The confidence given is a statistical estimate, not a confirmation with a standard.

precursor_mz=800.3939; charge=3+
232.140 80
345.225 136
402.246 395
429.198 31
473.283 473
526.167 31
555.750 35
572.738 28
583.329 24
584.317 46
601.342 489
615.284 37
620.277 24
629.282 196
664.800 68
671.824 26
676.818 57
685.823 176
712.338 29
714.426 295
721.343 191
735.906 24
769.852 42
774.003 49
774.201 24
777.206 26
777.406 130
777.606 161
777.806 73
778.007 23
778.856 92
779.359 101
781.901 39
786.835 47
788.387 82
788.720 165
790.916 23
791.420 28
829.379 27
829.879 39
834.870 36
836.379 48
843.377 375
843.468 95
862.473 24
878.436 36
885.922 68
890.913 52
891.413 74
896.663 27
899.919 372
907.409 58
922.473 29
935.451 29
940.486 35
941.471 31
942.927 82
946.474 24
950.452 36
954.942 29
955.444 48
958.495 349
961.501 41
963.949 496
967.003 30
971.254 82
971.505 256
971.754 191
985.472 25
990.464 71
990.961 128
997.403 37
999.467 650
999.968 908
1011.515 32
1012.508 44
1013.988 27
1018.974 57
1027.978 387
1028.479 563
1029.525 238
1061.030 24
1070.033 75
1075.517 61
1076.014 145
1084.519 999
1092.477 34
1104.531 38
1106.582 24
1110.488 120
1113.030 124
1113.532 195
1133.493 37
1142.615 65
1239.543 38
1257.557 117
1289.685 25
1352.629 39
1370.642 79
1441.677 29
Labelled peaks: 232.140 is y(2) | 345.225 is y(3) | 402.246 is y(4) | 473.283 is y(5) | 601.342 is y(6) | 714.426 is y(7) | 843.468 is y(8) | 958.495 is y(9) | 1029.525 is y(10) | 1142.615 is y(11) | 1289.685 is y(12) | 997.403 is b(8) | 1110.488 is b(9) | 555.750 is b(9)++ | 1257.557 is b(10) | 629.282 is b(10)++ | 1370.642 is b(11) | 685.823 is b(11)++ | 1441.677 is b(12) | 721.343 is b(12)++ | 778.856 is b(13)++ | 843.377 is b(14)++ | 899.919 is b(15)++ | 963.949 is b(16)++ | 999.467 is b(17)++ | 1027.978 is b(18)++ | 1084.519 is b(19)++ | 1113.030 is b(20)++ | 584.317 is y(6)-NH3 | 940.486 is y(9)-H2O | 941.471 is y(9)-NH3 | 1011.515 is y(10)-H2O | 1012.508 is y(10)-NH3 | 1092.477 is b(9)-H2O | 1239.543 is b(10)-H2O | 620.277 is b(10)-H2O++ | 1352.629 is b(11)-H2O | 676.818 is b(11)-H2O++ | 712.338 is b(12)-H2O++ | 769.852 is b(13)-H2O++ | 834.870 is b(14)-NH3++ | 890.913 is b(15)-H2O++ | 891.413 is b(15)-NH3++ | 954.942 is b(16)-H2O++ | 955.444 is b(16)-NH3++ | 990.464 is b(17)-H2O++ | 990.961 is b(17)-NH3++ | 1018.974 is b(18)-H2O++ | 1075.517 is b(19)-H2O++ | 1076.014 is b(19)-NH3++ | 429.198 is int(IADE) | 779.359 is b(13)++ isotope | 999.968 is b(17)++ isotope | 1028.479 is b(18)++ isotope | 1113.532 is b(20)++ isotope
Peptide matches: {"ELC[Carbamidomethyl]DEHNVLFIADEIQAGLGR": "high, 99%"}
Modified residues: carbamidomethylation on C3
Formula: C103H163N29O35S
Calculated monoisotopic mass: 2398.1587 Da
Backbone bonds with an ion: 13 of 20
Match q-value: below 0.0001
Organism: Staphylococcus aureus
Observed mass: 2398.160 Da
Stretches of unproven order: E1-V8

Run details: Origin (species): Staphylococcus aureus. Activity-based protein profiling was used to find active retaining glycosidases in methicillin-resistant Staphylococcus aureus as possible drug targets. Live USA300 JE2 cells were labelled with a cocktail of three biotinylated glycosidase probes or with DMSO vehicle, in three biological replicates, and the probe-bound proteins were enriched on streptavidin and identified by LC-MS/MS. Candidate enzymes were then tested by CRISPRi silencing for growth, biofilm formation and virulence. Sample conditions: strain: USA300 JE2; material: cells; medium: tryptic soy agar with 100 mM MgCl2; time: 24 h growth; extract: streptavidin enrichment of probe-labelled proteins. Digestion enzyme: trypsin. MS/MS on LTQ Orbitrap, fragmentation by CID.